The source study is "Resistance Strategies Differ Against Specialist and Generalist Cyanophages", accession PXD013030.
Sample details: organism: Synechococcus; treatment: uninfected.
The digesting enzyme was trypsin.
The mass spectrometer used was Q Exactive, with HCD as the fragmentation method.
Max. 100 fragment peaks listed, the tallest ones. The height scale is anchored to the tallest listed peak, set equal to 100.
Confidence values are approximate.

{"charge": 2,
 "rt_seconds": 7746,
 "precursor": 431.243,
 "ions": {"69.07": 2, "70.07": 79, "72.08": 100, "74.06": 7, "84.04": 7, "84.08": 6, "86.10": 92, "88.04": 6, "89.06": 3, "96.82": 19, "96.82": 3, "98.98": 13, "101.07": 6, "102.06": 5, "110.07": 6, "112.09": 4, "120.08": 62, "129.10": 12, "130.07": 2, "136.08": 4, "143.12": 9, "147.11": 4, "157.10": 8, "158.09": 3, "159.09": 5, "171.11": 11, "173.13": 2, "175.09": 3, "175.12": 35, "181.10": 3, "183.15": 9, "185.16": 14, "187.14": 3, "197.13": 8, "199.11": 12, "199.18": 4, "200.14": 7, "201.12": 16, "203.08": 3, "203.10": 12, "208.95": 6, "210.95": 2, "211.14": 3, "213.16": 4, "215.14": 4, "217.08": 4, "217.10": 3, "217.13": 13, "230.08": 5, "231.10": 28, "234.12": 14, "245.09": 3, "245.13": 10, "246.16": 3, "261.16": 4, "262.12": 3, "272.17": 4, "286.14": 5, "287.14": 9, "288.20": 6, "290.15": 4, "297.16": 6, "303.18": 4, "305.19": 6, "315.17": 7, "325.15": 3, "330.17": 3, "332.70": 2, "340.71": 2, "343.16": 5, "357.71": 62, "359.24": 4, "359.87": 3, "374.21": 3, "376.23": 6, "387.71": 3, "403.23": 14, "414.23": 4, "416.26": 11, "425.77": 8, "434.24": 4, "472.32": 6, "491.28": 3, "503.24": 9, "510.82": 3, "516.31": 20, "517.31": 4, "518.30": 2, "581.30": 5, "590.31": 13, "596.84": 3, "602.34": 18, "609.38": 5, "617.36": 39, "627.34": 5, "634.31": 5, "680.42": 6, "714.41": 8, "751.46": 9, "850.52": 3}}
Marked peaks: 70.07 imm(P) | 74.06 imm(T) | 86.10 imm(L/I) | 88.04 imm(D) | 112.09 imm(R-NH3) | 120.08 imm(F) | 158.09 y1-NH3 | 171.11 internal-PT-CO | 175.12 y1 | 181.10 internal-PT-H2O | 187.14 internal-TI-CO | 197.13 internal-TI-H2O | 199.11 internal-PT | 215.14 internal-TI | 217.13 a2 | 245.13 b2 | 290.15 y2 | 357.71 y6++ | 403.23 y3 | 516.31 y4 | 617.36 y5 | 714.41 y6
Proposed sequence: FPTILDR, probability 90%
Elemental formula: C40H64N10O11
Calculated monoisotopic mass: 860.4756 Da
Bonds covered: 6 of 6
Measured neutral mass: 860.471 Da
Stretches of unproven order: none